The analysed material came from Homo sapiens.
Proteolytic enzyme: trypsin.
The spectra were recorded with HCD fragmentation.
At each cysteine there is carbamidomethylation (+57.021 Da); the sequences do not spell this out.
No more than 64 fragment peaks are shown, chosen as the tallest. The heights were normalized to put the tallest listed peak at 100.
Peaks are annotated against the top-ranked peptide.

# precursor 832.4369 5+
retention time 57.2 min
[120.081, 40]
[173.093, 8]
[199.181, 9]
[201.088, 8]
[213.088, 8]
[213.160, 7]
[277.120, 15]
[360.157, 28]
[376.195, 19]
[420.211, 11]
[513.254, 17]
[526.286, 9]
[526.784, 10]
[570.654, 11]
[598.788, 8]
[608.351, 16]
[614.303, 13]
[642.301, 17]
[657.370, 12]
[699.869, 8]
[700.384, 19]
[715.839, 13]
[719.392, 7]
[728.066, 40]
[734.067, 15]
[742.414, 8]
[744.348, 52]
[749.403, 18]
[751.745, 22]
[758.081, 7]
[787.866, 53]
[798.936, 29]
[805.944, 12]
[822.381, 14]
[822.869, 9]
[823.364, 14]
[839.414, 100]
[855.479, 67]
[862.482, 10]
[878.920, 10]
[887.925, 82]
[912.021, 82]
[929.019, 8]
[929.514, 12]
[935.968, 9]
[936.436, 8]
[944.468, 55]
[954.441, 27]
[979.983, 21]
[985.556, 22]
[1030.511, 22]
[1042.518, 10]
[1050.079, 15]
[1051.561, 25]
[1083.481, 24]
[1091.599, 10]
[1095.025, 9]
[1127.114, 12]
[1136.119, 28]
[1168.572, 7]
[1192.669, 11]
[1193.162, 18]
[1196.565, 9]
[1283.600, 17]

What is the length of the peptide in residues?
Residues: 38.

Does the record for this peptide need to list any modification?
No modifications to list.

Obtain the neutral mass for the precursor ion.
Mass (neutral) 4157.148 Da, computed as (m/z − 1.00728) × 5.

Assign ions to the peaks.
376.195: y3, 513.254: y4, 614.303: y5, 839.414: y7, 420.211: y7(2+), 954.441: y8, 1083.481: y9, 1196.565: y10, 598.788: y10(2+), 1283.600: y11, 642.301: y11(2+), 715.839: y12(2+), 744.348: y13(2+), 787.866: y14(2+), 887.925: y16(2+), 944.468: y17(2+), 979.983: y18(2+), 1030.511: y19(2+), 1095.025: y20(2+), 1168.572: y21(2+), 201.088: b2, 1042.518: b10, 699.869: b13(2+), 749.403: b14(2+), 798.936: b15(2+), 855.479: b16(2+), 570.654: b16(3+), 912.021: b17(2+), 608.351: b17(3+), 985.556: b18(2+), 657.370: b18(3+), 1050.079: b19(2+), 700.384: b19(3+), 734.067: b20(3+), 1136.119: b21(2+), 1192.669: b22(2+), 822.381: y7-NH3, 936.436: y8-H2O, 822.869: y15-NH3(2+), 878.920: y16-H2O(2+), 1091.599: b20-H2O(2+), 1127.114: b21-H2O(2+), 173.093: a2, 213.088: int DP, 213.160: int LV, 277.120: int FE, 120.081: immonium F, 823.364: y15-NH3(2+) 13C, 1193.162: b22(2+) 13C

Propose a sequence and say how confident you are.
AEADKNDKAVKDLVVLLFETALLSSGFSLEDPQTHSNR 99%

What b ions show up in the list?
b2, b10, b13, b14, b15, b16, b17, b18, b19, b20, b21 and b22.

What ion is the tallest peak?
The ion y7 gives the peak at m/z 839.414; it corresponds to the last 7 residues (PQTHSNR), charge 1+.

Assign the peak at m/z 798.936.
The peak at m/z 798.936 is b15(2+): the first 15 residues (AEADKNDKAVKDLVV), charge 2+.

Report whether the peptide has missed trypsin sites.
The number of missed sites is 3: after K5, K8 and K11.